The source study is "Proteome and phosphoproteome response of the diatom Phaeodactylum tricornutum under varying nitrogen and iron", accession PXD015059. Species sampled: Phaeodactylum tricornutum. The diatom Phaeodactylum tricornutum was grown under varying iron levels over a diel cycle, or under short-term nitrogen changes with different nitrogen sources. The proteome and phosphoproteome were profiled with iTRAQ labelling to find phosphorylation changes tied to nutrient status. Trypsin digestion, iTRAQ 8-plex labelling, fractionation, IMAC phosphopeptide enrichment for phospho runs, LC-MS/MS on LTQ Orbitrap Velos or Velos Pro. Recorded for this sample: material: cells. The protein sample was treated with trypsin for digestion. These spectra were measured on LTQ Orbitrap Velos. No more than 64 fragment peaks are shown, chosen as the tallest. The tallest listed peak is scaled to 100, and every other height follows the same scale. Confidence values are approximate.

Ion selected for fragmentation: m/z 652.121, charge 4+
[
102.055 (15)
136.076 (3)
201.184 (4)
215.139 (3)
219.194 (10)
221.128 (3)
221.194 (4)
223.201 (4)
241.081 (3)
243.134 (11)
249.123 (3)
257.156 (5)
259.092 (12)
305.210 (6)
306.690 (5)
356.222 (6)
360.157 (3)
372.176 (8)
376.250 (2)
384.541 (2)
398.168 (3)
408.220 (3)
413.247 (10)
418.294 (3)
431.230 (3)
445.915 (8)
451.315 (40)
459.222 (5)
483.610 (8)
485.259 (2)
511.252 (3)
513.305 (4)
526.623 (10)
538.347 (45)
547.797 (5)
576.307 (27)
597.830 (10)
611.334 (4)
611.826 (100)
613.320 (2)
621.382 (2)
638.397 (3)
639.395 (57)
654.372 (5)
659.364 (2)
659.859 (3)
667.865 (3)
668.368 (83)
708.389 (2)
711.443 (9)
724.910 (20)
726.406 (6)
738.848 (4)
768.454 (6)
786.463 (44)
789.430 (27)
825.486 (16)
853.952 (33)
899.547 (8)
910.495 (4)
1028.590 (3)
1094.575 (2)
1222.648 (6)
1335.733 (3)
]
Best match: [iTRAQ8plex]-AHVVNPGDGALLEELFTSK[iTRAQ8plex] (99%)
Chemical formula: C103[13C]14H189N29[15N]2O35
Monoisotopic mass: 2604.4373 Da
Bond coverage: 16 of 18
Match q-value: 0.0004
Source protein: Aspartate/glutamate/uridylate kinase domain-containing protein (PTTT1_LOCUS47350, A0A8J9TXC2)
Precursor neutral mass: 2604.455 Da
Peak assignments: imm. E 102.055, internal-LE-CO 215.139, internal-FT-CO 221.128, internal-EE-H2O 241.081, internal-LE 243.134, internal-FT 249.123, b2++ 257.156, internal-EE 259.092, intact tag 305.210, b3++ 306.690, b4++ 356.222, internal-LEE 372.176, b1 376.250, internal-PGDGA 398.168, b5++ 413.247, y1 451.315, internal-LLEE 485.259, internal-PGDGAL 511.252, b2 513.305, y2 538.347, b8++ 547.797, b9++ 576.307, b10++ 611.826, y3-H2O 621.382, y3 639.395, b11-H2O++ 659.364, b11-NH3++ 659.859, b11++ 668.368, b4 711.443, b12++ 724.910, y4-H2O 768.454, y4 786.463, b13++ 789.430, b5 825.486, b14++ 853.952, y5 899.547, b15++ 910.495, y6 1028.590, b10 1222.648, b11 1335.733